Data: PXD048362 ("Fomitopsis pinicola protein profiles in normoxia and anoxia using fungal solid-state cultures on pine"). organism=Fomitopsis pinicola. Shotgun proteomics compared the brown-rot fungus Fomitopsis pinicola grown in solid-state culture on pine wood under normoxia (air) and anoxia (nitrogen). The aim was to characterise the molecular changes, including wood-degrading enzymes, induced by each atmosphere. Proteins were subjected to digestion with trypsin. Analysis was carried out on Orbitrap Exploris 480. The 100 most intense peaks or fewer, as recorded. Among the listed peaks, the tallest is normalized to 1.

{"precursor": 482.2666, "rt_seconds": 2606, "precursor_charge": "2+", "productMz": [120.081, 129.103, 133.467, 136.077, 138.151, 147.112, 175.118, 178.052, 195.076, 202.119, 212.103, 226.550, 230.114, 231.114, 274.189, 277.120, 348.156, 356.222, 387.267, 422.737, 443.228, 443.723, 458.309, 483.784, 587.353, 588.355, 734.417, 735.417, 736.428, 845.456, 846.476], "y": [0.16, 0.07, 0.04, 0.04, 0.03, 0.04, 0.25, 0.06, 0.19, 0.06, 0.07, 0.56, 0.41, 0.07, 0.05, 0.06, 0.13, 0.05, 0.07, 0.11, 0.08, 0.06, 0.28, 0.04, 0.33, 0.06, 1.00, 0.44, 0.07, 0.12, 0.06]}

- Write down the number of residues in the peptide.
  It contains 8 residues.

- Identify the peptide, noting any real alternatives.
    TQFEALVR: very strong

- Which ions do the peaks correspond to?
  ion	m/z
y1	175.118
y2	274.189
y3	387.267
y4	458.309
y5	587.353
y6	734.417
b2	230.114
y7-NH3	845.456
y7-H2O++	422.737
b2-H2O	212.103
a2	202.119
internal FE	277.120
internal FEA	348.156
immonium F	120.081
y5 M+1	588.355
y6 M+1	735.417

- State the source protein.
  NAD-binding protein (FOMPIDRAFT_160885, S8DT83, Fomitopsis schrenkii), residues 296 to 303.

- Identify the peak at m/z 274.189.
  The signal at m/z 274.189 is annotated y2: the last 2 residues (VR), charge 1+.